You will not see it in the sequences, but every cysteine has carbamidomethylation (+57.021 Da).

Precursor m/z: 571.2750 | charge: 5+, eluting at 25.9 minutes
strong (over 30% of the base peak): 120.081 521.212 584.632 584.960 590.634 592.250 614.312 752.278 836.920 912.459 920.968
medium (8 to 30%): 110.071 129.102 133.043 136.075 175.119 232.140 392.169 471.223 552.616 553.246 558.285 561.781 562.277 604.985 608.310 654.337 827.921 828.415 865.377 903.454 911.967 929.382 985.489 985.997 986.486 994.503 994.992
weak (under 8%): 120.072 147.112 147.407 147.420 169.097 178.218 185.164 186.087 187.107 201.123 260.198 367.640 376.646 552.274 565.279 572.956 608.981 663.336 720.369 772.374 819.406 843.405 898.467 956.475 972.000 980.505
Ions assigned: 120.081 Imm-F, 592.250 y5, 752.278 y6, 920.968 b17++, 912.459 b17-NH3++, 521.212 y4, 590.634 b16+++, 836.920 b15++, 614.312 b17+++, 133.043 Imm-C(cam), 392.169 y3, 828.415 b15-NH3++, 994.503 b18++, 985.997 b18-NH3++, 558.285 b15+++, 994.992 b18++ iso1, 827.921 b15-H2O++, 865.377 y7, 911.967 b17-H2O++, 986.486 b18-NH3++ iso1, 985.489 b18-H2O++, 110.071 Imm-H, 175.119 y1, 232.140 y2, 376.646 y6++, 169.097 internal PA, 201.123 internal LS, 367.640 y6-H2O++, 720.369 b13-NH3++, 663.336 b18+++
Matches:
- QSSHLSKHLLTHSSEPAFLCAECGR | 0.90
Molecular formula: C120H190N38O39S2
Calculated mass: 2851.3494 Da
Error: -3.8 ppm
Bonds covered: 10 of 24
Measured neutral mass: 2851.339 Da
Order not fixed by the main ion series: Q1-E15

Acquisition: Conditions of this sample: run type: standard; material: synthetic tryptic peptide pool. Acquired on Orbitrap Fusion ETD with HCD. Origin: chemical peptide synthesis.